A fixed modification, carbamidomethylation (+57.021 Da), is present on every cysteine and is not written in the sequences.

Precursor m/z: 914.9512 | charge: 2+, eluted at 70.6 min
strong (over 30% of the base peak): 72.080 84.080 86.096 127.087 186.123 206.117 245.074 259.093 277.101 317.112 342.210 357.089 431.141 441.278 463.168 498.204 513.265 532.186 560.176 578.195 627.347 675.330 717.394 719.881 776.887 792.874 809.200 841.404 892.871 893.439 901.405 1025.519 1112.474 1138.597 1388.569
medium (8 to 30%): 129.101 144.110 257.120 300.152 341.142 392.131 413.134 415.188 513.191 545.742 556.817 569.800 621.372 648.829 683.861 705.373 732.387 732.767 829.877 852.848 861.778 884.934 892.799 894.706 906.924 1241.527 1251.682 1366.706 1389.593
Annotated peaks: 72.08: Imm-V | 84.08: Imm-K-NH3 | 86.10: Imm-L/I | 129.10: a1 | 186.12: a2 | 259.09: y2-H2O | 277.10: y2 | 342.21: b3 | 392.13: y3 | 431.14: internal-DADE | 441.28: b4 | 463.17: y4 | 513.27: b9++ | 560.18: y5-H2O | 569.80: b10++ | 578.20: y5 | 683.86: b12++ | 717.39: b6 | 776.89: b14++ | 841.40: b15++ | 1025.52: b9 | 1112.47: y10 | 1138.60: b10 | 1241.53: y11 | 1251.68: b11 | 1366.71: b12 | 1388.57: y12
Sequence: (carb)-LGKVFEGHNILDADEE
Probability correct: 45%
Not ruled out: LGK(carb)VFEGHNILDADEE (40%); other (15%)
Protein: phosphoserine phosphatase (serB, I3R8R1) | Position in protein: 201-216

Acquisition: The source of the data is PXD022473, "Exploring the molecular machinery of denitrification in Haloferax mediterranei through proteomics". Taxonomy: Haloferax mediterranei ATCC 33500. Conditions of this sample: strain: R-4 (ATCC 33500); material: membrane fraction (detergent micelles); genotype: wild type; treatment: anaerobic with 50 mM nitrate (denitrifying); time: 6 days anaerobic incubation; medium: 20% salt water with 0.5% yeast extract; extract: Triton X-100 solubilised membrane proteins; method: reversed-phase peptide LC, positive ESI QTOF, Auto MS/MS. Proteins were proteolysed with trypsin. Ion dissociation was performed by CID.